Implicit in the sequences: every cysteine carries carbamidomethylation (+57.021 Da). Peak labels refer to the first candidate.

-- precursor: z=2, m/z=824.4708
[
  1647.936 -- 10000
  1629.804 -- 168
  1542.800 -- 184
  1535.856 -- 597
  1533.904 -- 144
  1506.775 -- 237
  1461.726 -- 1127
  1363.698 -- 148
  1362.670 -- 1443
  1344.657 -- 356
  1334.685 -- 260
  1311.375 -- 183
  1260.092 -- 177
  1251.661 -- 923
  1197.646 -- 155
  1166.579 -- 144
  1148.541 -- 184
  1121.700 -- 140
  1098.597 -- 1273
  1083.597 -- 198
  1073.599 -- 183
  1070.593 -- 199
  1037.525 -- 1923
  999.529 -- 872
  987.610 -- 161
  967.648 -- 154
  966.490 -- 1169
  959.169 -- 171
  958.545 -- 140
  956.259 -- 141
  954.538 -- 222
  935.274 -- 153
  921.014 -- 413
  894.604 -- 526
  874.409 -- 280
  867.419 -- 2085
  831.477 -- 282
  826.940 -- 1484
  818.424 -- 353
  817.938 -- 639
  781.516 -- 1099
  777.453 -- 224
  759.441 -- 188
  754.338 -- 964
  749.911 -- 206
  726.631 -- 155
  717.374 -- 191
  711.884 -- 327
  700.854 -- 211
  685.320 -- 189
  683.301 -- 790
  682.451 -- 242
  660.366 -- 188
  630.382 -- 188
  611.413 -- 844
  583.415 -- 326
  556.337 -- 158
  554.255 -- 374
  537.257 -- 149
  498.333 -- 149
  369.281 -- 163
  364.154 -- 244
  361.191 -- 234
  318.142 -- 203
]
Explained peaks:
554.26 → y(4)
683.30 → y(5) +E
754.34 → y(6) +A
867.42 → y(7) +L
966.49 → y(8) +V
1037.53 → y(9) +A
1251.66 → y(10) +K[+86.0368]
611.41 → b(5)
682.45 → b(6) +A
781.52 → b(7) +V
894.60 → b(8) +L
583.42 → a(5)
1647.94 → parent
498.33 → internal LGIK[+86.0368]
Assignment: LLGIK[+86.0368]AVLAESYER (probable, 90%)
Modified residues: hydroxyisobutyrylation on K5; Molecular formula: C75H126N18O23; Cleavages seen: 7 of 13; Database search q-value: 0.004; Source protein: Cytoplasmic aconitate hydratase (Aco1, P28271); Location: 789-802; Termini: one end was not made by the enzyme

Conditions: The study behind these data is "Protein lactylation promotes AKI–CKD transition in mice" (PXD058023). In terms of species, the sample is from Mus musculus. Sample details: material: kidney. The proteins had been digested by trypsin. Instrument: timsTOF Pro. Fragment m/z values are singly charged equivalents where a charge could be assigned, and as recorded otherwise.